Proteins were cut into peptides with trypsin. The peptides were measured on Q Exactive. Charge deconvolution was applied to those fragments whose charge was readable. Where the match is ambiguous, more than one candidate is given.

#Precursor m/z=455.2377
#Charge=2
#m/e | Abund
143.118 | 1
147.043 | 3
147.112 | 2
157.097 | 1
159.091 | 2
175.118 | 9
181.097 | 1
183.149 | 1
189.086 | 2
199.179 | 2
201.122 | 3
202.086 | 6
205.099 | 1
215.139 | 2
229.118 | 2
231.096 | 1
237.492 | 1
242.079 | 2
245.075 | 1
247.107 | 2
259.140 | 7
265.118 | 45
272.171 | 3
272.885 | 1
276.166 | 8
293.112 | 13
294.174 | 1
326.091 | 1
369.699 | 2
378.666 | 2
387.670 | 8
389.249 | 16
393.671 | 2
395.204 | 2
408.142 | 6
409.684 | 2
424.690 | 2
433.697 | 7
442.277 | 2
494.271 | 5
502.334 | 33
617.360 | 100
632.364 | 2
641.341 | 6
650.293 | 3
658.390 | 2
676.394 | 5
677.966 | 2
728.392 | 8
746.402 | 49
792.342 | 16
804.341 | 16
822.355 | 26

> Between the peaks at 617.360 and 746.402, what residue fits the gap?
Peak-to-peak difference 129.042; matches glutamate (E), residue mass 129.043.

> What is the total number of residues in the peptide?
Its length is 7 residues.

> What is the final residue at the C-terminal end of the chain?
Arginine, symbol R.

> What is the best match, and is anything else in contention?
YEDLLTR
Confidence: secure, 99%

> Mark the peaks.
y1: 175.118
y2: 276.166
y3: 389.249
y4: 502.334
y5: 617.360
y6: 746.402
b2: 293.112
b3: 408.142
y2-17: 259.140
y6-18: 728.392
a2: 265.118
int. DL-28: 201.122
int. LT: 215.139
int. DL: 229.118
int. ED: 245.075

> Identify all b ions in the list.
b2 and b3.

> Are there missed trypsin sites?
There are none.

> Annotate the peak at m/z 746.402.
Ion: y6. m/z: 746.402. Corresponds to the last 6 residues (EDLLTR), charge 1+.